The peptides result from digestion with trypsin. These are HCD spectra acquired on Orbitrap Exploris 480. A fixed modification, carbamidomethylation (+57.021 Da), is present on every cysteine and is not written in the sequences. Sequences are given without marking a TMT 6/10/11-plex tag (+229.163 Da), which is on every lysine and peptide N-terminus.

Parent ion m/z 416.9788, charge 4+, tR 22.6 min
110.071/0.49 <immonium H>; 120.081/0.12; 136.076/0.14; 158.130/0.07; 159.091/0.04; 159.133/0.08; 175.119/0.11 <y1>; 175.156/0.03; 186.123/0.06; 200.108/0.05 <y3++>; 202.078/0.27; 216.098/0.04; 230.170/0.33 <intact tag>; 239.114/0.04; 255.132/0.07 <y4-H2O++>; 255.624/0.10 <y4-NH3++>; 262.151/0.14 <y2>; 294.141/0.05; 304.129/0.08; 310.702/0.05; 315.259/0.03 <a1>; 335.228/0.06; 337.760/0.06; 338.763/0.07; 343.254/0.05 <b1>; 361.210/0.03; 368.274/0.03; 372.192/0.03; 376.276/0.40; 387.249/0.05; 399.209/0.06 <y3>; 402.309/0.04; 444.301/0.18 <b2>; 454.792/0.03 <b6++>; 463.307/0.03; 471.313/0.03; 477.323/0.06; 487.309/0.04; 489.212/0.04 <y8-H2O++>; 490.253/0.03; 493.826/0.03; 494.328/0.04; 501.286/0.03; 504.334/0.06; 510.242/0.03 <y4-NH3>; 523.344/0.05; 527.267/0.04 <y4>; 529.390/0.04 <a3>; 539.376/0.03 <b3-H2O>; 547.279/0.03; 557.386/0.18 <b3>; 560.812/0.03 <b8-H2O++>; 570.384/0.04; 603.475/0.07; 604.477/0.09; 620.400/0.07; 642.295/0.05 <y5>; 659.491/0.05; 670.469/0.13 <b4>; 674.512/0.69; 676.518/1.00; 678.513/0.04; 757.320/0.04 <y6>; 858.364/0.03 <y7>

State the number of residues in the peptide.
Its length is 12 residues.

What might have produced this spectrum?
LTILHTN[Deamidated]DQHSR
Match probability: 99%